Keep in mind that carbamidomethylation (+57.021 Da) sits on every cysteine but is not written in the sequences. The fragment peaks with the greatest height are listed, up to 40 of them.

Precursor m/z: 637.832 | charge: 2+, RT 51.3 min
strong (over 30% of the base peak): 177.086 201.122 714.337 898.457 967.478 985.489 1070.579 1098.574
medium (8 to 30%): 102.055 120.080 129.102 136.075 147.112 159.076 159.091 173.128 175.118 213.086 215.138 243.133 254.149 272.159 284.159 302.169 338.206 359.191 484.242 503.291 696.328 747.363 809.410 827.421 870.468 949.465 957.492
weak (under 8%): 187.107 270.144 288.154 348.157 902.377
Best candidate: EALRDEIASLSA
Est. probability: 0.90
Could also be: none close
Formula: C53H91N15O21
Intensity explained: 76%
Bond coverage: 5 of 11
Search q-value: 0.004
Protein: Major antigen-like (LOC116302485, A0A6P8ILG1)
Residues: 212-223
Peptide ends: one end was not made by the enzyme
Stretches of unproven order: E1-E6, S11-A12
What each peak is: 102.055 (a1) | 159.076 (y2-H2O) | 173.128 (internal SL-CO) | 177.086 (y2) | 201.122 (internal SL) | 215.138 (internal EI-CO) | 243.133 (internal EI) | 270.144 (internal SLS-H2O) | 272.159 (y3-H2O) | 288.154 (internal SLS) | 359.191 (y4-H2O) | 484.242 (b9-H2O^2) | 696.328 (b6-H2O) | 714.337 (b6) | 809.410 (b7-H2O) | 827.421 (b7) | 870.468 (a8) | 898.457 (b8) | 957.492 (a9) | 967.478 (b9-H2O) | 985.489 (b9) | 1070.579 (a10) | 1098.574 (b10)

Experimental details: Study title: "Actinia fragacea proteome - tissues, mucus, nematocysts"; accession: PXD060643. Species of origin: Actinia fragacea. The sample: extract: SDT buffer protein extract, trypsin digest. The digesting enzyme was trypsin. For these measurements the instrument was Q Exactive HF and fragmentation was done by HCD.